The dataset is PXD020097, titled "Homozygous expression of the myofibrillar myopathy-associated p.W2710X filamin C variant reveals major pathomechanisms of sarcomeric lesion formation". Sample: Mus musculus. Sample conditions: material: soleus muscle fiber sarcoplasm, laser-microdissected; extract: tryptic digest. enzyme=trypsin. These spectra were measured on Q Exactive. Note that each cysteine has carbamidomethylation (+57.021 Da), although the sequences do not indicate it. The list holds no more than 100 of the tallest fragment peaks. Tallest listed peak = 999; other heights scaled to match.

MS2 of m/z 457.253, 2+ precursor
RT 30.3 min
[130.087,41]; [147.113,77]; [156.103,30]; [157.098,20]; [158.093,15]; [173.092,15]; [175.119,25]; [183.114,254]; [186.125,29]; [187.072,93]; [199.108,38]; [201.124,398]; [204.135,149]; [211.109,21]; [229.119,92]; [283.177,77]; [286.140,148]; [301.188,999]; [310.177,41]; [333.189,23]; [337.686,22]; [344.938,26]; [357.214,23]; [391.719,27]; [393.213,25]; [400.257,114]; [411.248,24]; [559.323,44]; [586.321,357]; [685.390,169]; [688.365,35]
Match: EVVGEVPGK
Certainty: secure, 99%
Mods: none | Molecular formula: C40H68N10O14 | Matched intensity: 82% | Bond coverage: 6 of 8 | Source protein: Myomesin-1 (Myom1, Q62234) | Taxon: Mus musculus | Neutral mass: 912.491 Da
Fragment assignments: 147.113: y1 +K; 204.135: y2 +G; 301.188: y3 +P; 400.257: y4 +V; 586.321: y6 +GE; 685.390: y7 +V; 229.119: b2 +EV; 130.087: y1-NH3; 186.125: y2-H2O; 283.177: y3-H2O; 211.109: b2-H2O; 310.177: b3-H2O; 201.124: a2; 157.098: internal-VG; 187.072: internal-GE; 286.140: internal-VGE